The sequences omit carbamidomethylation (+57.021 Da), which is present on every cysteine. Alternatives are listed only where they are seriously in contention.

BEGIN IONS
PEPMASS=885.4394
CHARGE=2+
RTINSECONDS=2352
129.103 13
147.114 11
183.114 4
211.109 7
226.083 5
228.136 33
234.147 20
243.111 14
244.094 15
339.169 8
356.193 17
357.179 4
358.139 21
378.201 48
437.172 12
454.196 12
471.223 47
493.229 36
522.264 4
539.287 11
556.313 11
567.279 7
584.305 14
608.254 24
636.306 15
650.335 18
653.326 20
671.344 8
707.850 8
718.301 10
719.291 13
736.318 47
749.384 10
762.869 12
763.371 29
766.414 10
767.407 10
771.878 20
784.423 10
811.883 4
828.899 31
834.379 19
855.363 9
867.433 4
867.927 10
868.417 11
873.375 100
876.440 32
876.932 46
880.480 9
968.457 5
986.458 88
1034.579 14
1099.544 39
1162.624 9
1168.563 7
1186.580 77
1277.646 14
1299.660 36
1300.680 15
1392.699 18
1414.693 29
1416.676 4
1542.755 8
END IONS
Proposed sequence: LNQDLSILHQDDGSSK 99%
Mods: none; Formula: C73H120N22O29; Error: +2.9 ppm; Source protein: Homeobox protein PKNOX1 (PKNOX1, P55347); Protein's organism: Homo sapiens
What each peak is: 129.103 (y1-H2O) | 147.114 (y1) | 211.109 (b2-NH3) | 228.136 (b2) | 234.147 (y2) | 243.111 (int NQ) | 244.094 (int QD) | 339.169 (b3-NH3) | 356.193 (b3) | 357.179 (int QDL) | 358.139 (int NQD) | 378.201 (y4) | 454.196 (b4-NH3) | 471.223 (b4) | 493.229 (y5) | 556.313 (a5) | 567.279 (b5-NH3) | 584.305 (b5) | 608.254 (y6) | 650.335 (y12²⁺) | 653.326 (b6-H2O) | 671.344 (b6) | 707.850 (y13²⁺) | 718.301 (y7-H2O) | 719.291 (y7-NH3) | 736.318 (y7) | 762.869 (y14-H2O²⁺) | 763.371 (y14-NH3²⁺) | 766.414 (b7-H2O) | 767.407 (b7-NH3) | 771.878 (y14²⁺) | 784.423 (b7) | 828.899 (y15²⁺) | 855.363 (y8-H2O) | 873.375 (y8) | 876.440 (parent-H2O²⁺) | 876.932 (parent-NH3²⁺) | 880.480 (b8-NH3) | 968.457 (y9-H2O) | 986.458 (y9) | 1034.579 (b9) | 1099.544 (y10) | 1162.624 (b10) | 1168.563 (y11-H2O) | 1186.580 (y11) | 1277.646 (b11) | 1299.660 (y12) | 1392.699 (b12) | 1414.693 (y13) | 1542.755 (y14)

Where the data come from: The biological material was derived from Homo sapiens. The experiment used HCD for fragmentation.